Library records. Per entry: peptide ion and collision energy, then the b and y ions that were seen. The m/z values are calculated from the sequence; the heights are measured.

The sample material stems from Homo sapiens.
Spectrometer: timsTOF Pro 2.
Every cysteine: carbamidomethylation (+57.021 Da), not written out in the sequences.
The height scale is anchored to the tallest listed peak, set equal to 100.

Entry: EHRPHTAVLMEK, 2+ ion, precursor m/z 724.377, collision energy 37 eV
<peaks>
276.155/93 [y2]
407.196/64 [y3]
423.210/100 [b3]
520.280/72 [y4]
619.348/61 [y5]
829.406/20 [b7]
928.475/65 [b8]
928.492/15 [y8]
1172.599/39 [b10]
</peaks>

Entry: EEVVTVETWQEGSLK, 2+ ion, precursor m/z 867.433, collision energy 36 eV
<peaks>
259.092/78 [b2]
260.197/96 [y2]
347.229/75 [y3]
358.161/100 [b3]
404.250/56 [y4]
457.229/68 [b4]
533.293/50 [y5]
558.277/84 [b5]
657.345/62 [b6]
661.352/49 [y6]
786.388/73 [b7]
847.431/60 [y7]
887.436/65 [b8]
948.479/49 [y8]
1073.515/90 [b9]
1077.521/65 [y9]
1176.589/48 [y10]
1277.637/96 [y11]
1330.616/37 [b11]
1376.706/47 [y12]
1475.774/10 [y13]
</peaks>

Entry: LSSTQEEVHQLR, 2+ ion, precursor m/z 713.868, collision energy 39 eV
<peaks>
288.203/81 [y2]
416.262/61 [y3]
553.320/80 [y4]
652.389/89 [y5]
775.347/65 [b7]
781.432/96 [y6]
910.474/52 [y7]
1038.533/60 [y8]
1139.580/100 [y9]
1226.612/78 [y10]
1313.644/69 [y11]
</peaks>

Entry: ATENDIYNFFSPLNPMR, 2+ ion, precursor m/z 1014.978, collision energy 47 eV
<peaks>
302.135/9 [b3]
403.212/70 [y3]
416.178/21 [b4]
517.255/52 [y4]
531.205/75 [b5]
630.339/5 [y5]
644.289/47 [b6]
727.392/100 [y6]
807.352/24 [b7]
814.424/96 [y7]
921.395/17 [b8]
961.492/76 [y8]
1068.463/17 [b9]
1108.561/35 [y9]
1215.532/14 [b10]
1222.604/40 [y10]
1302.564/20 [b11]
1385.667/25 [y11]
1498.751/3 [y12]
1512.701/10 [b13]
1613.778/5 [y13]
1626.743/5 [b14]
</peaks>

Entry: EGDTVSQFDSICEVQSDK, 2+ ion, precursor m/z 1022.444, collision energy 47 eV
<peaks>
349.172/57 [y3]
403.146/100 [b4]
477.230/38 [y4]
502.214/56 [b5]
576.299/65 [y5]
589.246/65 [b6]
705.341/77 [y6]
717.305/72 [b7]
864.373/52 [b8]
865.372/51 [y7]
1065.488/35 [y9]
1179.516/59 [b11]
1180.515/36 [y10]
1542.674/70 [y13]
</peaks>